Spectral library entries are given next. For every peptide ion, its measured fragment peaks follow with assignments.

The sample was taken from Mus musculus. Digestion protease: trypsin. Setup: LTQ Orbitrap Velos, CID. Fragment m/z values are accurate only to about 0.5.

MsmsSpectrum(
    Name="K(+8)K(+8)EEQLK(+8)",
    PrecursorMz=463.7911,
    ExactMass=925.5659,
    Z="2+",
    MZ=np.array([137.0,155.2,165.1,185.1,201.1,230.1,238.3,250.4,255.3,273.3,288.1,289.2,341.1,342.3,343.2,344.2,346.1,349.2,350.1,351.2,369.4,370.3,371.3,372.5,374.2,376.2,378.4,386.8,392.0,402.2,407.3,416.8,420.2,420.9,426.1,427.6,428.6,430.2,431.2,431.8,436.9,437.9,525.5,531.5,551.0,558.7,570.0,574.5,597.9,598.6,623.6,624.6,636.6,642.5,654.5,655.5,656.3,668.5,754.6,772.7,773.6,790.6,791.5,792.6]),
    ab=np.array([4,3,1,2,2,2,2,1,2,2,3,2,3,5,12,2,2,3,1,2,3,2,3,2,2,2,4,2,2,2,3,2,2,2,2,3,5,19,100,5,2,2,2,3,2,1,1,2,2,2,1,3,3,2,17,4,1,1,4,14,4,23,7,3]),
    ann=["","y1","","","","","","","","b2","","","","","","","","","","","","","","","","","y3-H2O","","","","","","","","","","","","","","","","y4","b4","","","","","","","","","y5-H2O","","y5","y5+i","","","b6-H2O","b6","","y6","y6+i",""]
)
How sure: 0.98